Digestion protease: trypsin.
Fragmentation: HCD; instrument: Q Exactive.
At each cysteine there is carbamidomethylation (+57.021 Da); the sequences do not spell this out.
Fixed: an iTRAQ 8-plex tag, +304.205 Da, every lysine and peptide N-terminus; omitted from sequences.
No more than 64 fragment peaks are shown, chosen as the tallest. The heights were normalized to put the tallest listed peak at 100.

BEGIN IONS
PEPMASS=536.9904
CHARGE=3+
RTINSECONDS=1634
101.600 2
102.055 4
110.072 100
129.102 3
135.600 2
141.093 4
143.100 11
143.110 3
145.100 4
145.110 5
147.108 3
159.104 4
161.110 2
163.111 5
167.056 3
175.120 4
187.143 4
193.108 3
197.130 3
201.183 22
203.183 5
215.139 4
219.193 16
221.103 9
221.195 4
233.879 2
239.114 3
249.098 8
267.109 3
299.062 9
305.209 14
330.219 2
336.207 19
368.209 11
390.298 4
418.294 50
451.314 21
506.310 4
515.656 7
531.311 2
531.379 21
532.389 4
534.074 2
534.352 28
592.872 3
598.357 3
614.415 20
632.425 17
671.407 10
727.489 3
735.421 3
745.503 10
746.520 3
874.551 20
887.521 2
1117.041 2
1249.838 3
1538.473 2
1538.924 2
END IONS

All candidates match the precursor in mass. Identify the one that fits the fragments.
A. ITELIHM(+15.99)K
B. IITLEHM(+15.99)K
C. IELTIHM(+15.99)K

B fits best. Matched b and y ion counts: 7 for A, 9 for B and 7 for C.

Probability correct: 99%
Fragment ions:
mz,ion
451.314,y1
598.357,y2
368.209,y3^2+
418.294,b1
531.379,b2
632.425,b3
745.503,b4
874.551,b5
506.310,b6^2+
534.352,y2-CH4SO
671.407,y3-CH4SO
336.207,y3-CH4SO^2+
614.415,b3-H2O
727.489,b4-H2O
390.298,a1
515.656,p-CH4SO^3+
531.311,p-NH3^3+
187.143,int IT-CO
215.139,int IT
239.114,int EH-CO
249.098,int EH-H2O
267.109,int EH
102.055,immonium E
110.072,immonium H
305.209,cleaved tag